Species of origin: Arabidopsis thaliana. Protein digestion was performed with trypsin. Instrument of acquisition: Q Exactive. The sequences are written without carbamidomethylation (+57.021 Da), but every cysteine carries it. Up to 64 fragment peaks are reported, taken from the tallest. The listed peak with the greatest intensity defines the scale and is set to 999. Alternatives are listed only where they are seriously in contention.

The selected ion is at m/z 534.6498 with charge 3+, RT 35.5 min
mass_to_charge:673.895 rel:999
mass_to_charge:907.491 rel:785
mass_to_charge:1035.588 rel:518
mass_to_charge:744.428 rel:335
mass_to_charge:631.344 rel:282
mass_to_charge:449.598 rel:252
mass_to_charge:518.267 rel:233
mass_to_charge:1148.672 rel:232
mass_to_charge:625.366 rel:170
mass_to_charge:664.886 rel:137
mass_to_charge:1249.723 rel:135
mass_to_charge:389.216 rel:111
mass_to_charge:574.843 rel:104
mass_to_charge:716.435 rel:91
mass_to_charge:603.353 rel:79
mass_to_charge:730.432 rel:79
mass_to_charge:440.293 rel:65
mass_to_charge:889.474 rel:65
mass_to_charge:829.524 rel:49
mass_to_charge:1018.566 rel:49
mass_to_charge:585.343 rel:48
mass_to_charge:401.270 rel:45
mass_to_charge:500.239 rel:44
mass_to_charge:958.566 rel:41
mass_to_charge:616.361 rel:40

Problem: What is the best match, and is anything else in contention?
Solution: {"AAIPTIKYLIENGAK": "99%"}

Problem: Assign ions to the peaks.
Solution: y12++ = 673.895, y8 = 907.491, y9 = 1035.588, y7 = 744.428, y6 = 631.344, y12+++ = 449.598, y10 = 1148.672, y11++ = 625.366, y12-H2O++ = 664.886, y11 = 1249.723, y4 = 389.216, y10++ = 574.843, internal-PTIKYL = 716.435, internal-PTIKY = 603.353, y13++ = 730.432, y8-H2O = 889.474, y9-NH3 = 1018.566, y11-H2O++ = 616.361